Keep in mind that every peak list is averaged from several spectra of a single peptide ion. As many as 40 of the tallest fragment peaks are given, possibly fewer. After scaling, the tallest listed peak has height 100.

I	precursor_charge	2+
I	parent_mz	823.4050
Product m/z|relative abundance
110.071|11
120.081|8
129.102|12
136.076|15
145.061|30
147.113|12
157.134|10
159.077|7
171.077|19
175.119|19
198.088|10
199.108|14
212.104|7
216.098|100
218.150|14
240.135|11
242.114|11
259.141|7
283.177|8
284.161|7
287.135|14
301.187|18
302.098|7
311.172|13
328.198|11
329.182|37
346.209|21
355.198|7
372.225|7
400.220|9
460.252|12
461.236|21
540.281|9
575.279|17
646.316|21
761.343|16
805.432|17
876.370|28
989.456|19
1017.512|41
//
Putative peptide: SGALAGTVLN[+0.9840]DANN[+0.9840]QAK (confidence 70%); or SGALAGTVLN[+0.9840]DAN[+0.9840]NQAK (confidence 25%)
Same sequence; the site is what is uncertain.
Protein: D-galactose/methyl-galactoside binding periplasmic protein MglB (mglB, P0AEE5); Position in protein: 270-286; Species: Escherichia coli
Annotation (top candidate):
m/z 147.113: y1 +K
m/z 218.150: y2 +A
m/z 346.209: y3 +Q
m/z 461.236: y4 +N[+0.9840]
m/z 575.279: y5 +N
m/z 646.316: y6 +A
m/z 761.343: y7 +D
m/z 876.370: y8 +N[+0.9840]
m/z 989.456: y9 +L
m/z 145.061: b2 +SG
m/z 216.098: b3 +A
m/z 329.182: b4 +L
m/z 400.220: b5 +A
m/z 129.102: y1-H2O
m/z 328.198: y3-H2O
m/z 198.088: b3-H2O
m/z 311.172: b4-H2O
m/z 540.281: b7-H2O
m/z 301.187: a4
m/z 372.225: a5
m/z 159.077: internal GT
m/z 302.098: internal N[+0.9840]DA

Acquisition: Source organism: Escherichia coli. Dissociation method: HCD.